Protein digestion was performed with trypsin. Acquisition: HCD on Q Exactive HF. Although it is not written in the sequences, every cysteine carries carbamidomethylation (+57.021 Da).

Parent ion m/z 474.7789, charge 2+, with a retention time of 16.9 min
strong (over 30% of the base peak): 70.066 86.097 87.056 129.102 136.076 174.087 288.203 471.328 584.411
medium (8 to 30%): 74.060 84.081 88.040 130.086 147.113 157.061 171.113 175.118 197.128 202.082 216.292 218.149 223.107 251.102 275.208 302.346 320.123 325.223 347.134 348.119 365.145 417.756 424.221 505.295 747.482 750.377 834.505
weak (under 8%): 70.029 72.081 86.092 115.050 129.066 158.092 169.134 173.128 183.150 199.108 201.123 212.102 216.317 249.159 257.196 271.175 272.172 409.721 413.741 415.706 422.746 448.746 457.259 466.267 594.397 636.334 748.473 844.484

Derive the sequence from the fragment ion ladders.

A precursor at m/z 474.7789 with charge 2+ means a neutral mass of 947.543 Da.

Here is the y series, read from the C-terminus and starting from water plus a proton (19.018):
y1 147.113: +128.095 = K
y2 275.208: +128.095 = K
y4 471.328: +196.120 = perhaps P + V (order unknown)
y5 584.411: +113.083 = L/I
y6 747.482: +163.071 = Y
y7 834.505: +87.023 = S
Last y -> MH+ (whole peptide): 114.05 = N

Here is the b series, read from the N-terminus and starting from a proton (1.007):
b2 202.082: +201.075 = perhaps N + S (order unknown)
b3 365.145: +163.063 = Y

That gives NSYL<196.120>KK; these steps do not settle the rest. L is written for L/I.

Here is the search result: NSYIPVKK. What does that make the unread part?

196.120 Da is PV, whose residues add up to 196.121.
Its calculated mass is 947.544 Da, and the precursor gives 947.543.

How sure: 99%
Ions assigned:
y1 147.113
y2 275.208
y4 471.328
y5 584.411
y6 747.482
y7 834.505
y7²⁺ 417.756
b2 202.082
b3 365.145
y1-H2O 129.102
y1-NH3 130.086
y2-H2O 257.196
b3-H2O 347.134
b3-NH3 348.119
a1 87.056
a2 174.087
precursor-NH3²⁺ 466.267
int PV-CO 169.134
int PV 197.128
int SY-CO 223.107
int SY 251.102
int PVK 325.223
imm. P 70.066
imm. V 72.081
imm. K-NH3 84.081
imm. L/I 86.097
imm. Y 136.076